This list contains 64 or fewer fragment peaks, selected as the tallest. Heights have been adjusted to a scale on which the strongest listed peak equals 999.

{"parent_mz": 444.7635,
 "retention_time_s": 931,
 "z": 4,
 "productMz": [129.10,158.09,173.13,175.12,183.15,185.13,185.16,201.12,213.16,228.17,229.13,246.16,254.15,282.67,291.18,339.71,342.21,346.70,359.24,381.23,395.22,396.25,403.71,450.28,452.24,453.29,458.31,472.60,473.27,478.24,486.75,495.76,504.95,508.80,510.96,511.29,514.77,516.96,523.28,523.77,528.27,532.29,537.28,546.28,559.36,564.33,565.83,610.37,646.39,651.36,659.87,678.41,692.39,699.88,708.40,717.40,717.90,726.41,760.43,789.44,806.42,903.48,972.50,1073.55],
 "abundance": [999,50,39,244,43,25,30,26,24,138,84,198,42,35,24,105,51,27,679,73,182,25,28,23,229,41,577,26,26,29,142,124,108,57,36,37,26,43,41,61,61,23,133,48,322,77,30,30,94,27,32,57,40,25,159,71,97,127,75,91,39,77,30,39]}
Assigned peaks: 359.24 y3+ | 458.31 y4+ | 559.36 y5+ | 175.12 y1+ | 246.16 y2+ | 228.17 b2+ | 726.41 y13++ | 717.90 y13-NH3++ | 646.39 y6+ | 229.13 y2-NH3+ | 564.33 int(PPVRN) | 760.43 y7+ | 717.40 y13-H2O++ | 508.80 b9++ | 342.21 y3-NH3+ | 158.09 y1-NH3+ | 516.96 y14+++ | 692.39 int(PVRNPQ) | 173.13 int(TV-CO) | 659.87 b12++ | 185.16 int(VL-CO) | 565.83 b10++ | 651.36 b12-NH3++ | 473.27 b13+++ | 201.12 int(TV) | 396.25 b7++ | 185.13 int(LA) | 213.16 int(VL) | 450.28 int(PPVR)
Best match: VKPPVRNPQNSTVLAR [high]
Calculated monoisotopic mass: 1775.0166 Da | Explained intensity: 50% | Bonds covered: 10 of 15 | Protein match: Treacle protein (TCOF1, Q13428) | Protein positions: 827-842 | Protein's organism: Homo sapiens

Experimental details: Material from Homo sapiens was analysed. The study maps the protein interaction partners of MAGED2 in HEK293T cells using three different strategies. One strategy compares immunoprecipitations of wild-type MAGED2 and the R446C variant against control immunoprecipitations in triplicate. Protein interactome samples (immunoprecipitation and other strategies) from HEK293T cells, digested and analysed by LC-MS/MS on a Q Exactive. Conditions of this sample: strain: HEK293T; material: cells; treatment: MAGED2 R446C bait; genotype: MAGED2 R446C. For digestion, trypsin was used. Fragmentation was done with HCD.